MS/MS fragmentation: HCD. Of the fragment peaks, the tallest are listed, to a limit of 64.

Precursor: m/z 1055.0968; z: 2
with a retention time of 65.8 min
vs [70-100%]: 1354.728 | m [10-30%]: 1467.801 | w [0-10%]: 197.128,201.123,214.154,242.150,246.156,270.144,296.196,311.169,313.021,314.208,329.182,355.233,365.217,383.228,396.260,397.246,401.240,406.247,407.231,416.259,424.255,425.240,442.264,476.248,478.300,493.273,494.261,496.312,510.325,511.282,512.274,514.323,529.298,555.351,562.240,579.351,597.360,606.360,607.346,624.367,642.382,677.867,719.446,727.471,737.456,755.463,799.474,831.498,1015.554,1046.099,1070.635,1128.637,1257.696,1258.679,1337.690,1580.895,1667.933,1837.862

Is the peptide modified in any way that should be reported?
Modifications to report: none.

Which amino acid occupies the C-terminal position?
Arginine, R.

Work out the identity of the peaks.
1354.728: y13, 1467.801: y14, 624.367: b6-H2O, 642.382: b6, 737.456: b7-H2O, 799.474: y8, 424.255: b4-H2O, 755.463: b7, 311.169: b3-H2O, 242.150: b2, 425.240: b4-NH3, 1128.637: y11, 1015.554: y10, 1667.933: y16, 329.182: b3, 214.154: a2, 511.282: b5-H2O, 512.274: b5-NH3, 442.264: b4, 1580.895: y15, 416.259: y4, 201.123: LS internal, 677.867: y13++, 1337.690: y13-NH3, 1046.099: precursor-H2O++, 401.240: LSLS internal, 296.196: LSL-H2O internal, 727.471: a7, 529.298: b5, 314.208: LSL internal, 246.156: y2

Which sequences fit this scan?
QLSLSLLPELTDNGLVAVAR
Est. probability: 0.99

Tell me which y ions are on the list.
y2, y4, y8, y10, y11, y13, y14, y15 and y16.